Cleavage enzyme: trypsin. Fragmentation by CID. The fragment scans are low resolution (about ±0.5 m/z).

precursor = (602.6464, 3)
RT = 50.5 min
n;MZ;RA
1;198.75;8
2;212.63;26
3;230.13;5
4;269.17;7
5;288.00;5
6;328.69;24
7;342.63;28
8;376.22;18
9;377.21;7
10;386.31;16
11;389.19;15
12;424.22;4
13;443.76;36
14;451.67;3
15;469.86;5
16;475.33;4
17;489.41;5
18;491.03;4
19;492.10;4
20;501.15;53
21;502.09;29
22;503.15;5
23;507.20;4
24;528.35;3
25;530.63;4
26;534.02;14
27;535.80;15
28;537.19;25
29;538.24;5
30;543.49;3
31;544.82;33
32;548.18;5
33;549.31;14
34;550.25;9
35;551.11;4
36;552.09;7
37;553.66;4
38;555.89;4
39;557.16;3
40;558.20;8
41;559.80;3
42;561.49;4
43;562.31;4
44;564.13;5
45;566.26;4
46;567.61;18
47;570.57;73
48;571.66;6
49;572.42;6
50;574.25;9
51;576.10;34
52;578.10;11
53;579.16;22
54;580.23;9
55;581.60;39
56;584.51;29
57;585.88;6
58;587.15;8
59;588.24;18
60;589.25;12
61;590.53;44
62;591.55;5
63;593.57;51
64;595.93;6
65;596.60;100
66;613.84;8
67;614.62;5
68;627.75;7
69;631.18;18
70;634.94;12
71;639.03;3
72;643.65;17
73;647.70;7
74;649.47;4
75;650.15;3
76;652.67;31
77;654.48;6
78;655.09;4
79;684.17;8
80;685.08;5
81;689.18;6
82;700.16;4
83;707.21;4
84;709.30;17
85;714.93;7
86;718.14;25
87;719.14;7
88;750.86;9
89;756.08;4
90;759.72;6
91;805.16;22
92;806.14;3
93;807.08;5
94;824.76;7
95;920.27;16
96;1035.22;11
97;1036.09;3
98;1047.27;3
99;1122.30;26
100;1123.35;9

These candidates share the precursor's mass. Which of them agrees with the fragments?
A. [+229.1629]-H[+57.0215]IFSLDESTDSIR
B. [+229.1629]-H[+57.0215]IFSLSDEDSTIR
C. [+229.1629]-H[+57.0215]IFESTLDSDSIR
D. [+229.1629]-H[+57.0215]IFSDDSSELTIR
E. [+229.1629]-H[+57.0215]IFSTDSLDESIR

Option D: [+229.1629]-H[+57.0215]IFSDDSSELTIR. How many b and y ions does each candidate match? 15 for A, 17 for B, 14 for C, 25 for D and 14 for E.

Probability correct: 90%
Explained peaks: 596.60 is parent-H2O+++, 501.15 is b6++, 443.76 is b5++, 544.82 is b7++, 652.67 is b9++, 342.63 is b3++, 1122.30 is y10+, 212.63 is b1++, 718.14 is y6+, 537.19 is b2+, 805.16 is y7+, 579.16 is b8-H2O++, 588.24 is b8++, 631.18 is y5+, 643.65 is b9-H2O++, 709.30 is b10++, 920.27 is y8+, 386.31 is b4++, 535.80 is b7-H2O++, 389.19 is y3+, 634.94 is y11++, 1035.22 is y9+, 750.86 is b11-H2O++, 1123.35 is y10+ isotope, 684.17 is b3+, 719.14 is y6+ isotope, 759.72 is b11++, 538.24 is b2+ isotope, 288.00 is y2+, 806.14 is y7+ isotope, 1036.09 is y9+ isotope